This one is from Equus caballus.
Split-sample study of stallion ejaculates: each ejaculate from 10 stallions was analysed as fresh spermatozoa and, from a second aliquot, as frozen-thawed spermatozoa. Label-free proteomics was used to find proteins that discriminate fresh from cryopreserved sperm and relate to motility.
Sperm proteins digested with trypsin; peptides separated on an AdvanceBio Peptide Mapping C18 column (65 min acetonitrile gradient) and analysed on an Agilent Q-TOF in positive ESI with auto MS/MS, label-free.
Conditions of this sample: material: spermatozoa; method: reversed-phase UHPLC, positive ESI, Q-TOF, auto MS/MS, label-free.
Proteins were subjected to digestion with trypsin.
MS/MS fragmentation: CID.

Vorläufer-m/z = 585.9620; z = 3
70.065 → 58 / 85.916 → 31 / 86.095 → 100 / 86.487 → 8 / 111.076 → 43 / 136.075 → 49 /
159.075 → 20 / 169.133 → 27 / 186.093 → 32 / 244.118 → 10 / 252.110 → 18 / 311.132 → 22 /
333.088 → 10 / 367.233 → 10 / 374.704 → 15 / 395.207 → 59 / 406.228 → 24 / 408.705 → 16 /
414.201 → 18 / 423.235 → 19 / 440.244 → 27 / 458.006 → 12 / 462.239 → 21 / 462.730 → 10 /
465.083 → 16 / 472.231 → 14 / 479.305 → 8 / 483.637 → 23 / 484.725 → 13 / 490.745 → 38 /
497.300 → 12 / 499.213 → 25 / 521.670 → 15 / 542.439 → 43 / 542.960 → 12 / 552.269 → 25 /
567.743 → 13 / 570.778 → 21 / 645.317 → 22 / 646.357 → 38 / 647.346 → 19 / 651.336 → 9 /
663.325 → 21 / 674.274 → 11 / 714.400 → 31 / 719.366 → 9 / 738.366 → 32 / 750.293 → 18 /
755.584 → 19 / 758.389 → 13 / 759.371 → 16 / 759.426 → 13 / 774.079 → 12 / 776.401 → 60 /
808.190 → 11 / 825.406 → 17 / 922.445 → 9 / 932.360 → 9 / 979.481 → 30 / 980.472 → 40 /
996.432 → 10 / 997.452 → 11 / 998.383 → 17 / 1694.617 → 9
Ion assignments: 70.065 = imm(P), 86.095 = imm(L/I), 252.110 = b2, 408.705 = b8-NH3²⁺, 423.235 = y3, 462.239 = b4, 552.269 = y4, 645.317 = b6-H2O, 651.336 = y5, 663.325 = b6, 738.366 = y6, 758.389 = b7-H2O, 759.371 = b7-NH3, 776.401 = b7, 825.406 = y7, 922.445 = y8, 979.481 = y9
Possible sequences:
#1 NHPLNSIGPSSVETFR picked at isotope +1	99%
Modified residues: none; Molecular formula: C76H119N23O25; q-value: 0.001; Protein: DnaJ heat shock protein family (Hsp40) member B13 (DNAJB13, A0A9L0RWH8); Position in protein: 31-46; Neutral mass: 1754.864 Da (M+1 peak); Residues the ladder does not order: N1-H2, P3-L4, N5-S6, T14-R16